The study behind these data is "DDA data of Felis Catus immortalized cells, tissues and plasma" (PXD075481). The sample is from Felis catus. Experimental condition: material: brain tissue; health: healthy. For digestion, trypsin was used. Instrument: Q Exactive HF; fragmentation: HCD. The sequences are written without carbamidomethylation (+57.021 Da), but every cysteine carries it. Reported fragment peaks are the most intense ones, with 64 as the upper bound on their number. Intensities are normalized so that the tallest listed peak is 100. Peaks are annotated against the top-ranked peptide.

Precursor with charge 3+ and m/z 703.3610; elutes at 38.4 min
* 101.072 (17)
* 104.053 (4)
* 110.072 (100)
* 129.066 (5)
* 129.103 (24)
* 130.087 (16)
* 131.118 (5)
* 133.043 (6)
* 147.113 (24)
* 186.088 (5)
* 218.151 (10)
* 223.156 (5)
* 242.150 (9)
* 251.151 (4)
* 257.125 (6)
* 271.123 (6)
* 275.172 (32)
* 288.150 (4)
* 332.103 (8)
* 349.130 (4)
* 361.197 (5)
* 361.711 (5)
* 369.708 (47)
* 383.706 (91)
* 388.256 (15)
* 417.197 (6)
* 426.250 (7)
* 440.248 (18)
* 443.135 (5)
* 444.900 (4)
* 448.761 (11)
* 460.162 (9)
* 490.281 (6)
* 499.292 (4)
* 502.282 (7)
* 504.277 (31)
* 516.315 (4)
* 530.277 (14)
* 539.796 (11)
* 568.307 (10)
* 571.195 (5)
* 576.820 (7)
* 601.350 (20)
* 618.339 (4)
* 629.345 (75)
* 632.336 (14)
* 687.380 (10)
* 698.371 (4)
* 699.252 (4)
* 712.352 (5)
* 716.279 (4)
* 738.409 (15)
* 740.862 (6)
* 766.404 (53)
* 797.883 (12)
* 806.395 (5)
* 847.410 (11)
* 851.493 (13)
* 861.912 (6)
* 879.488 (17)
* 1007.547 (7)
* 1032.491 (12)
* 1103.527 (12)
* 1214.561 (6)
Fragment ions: 257.13 b2 | 101.07 a1 | 104.05 imm. M
Proposed sequence: QQQAGRSAMGELYEREVR, low, 60%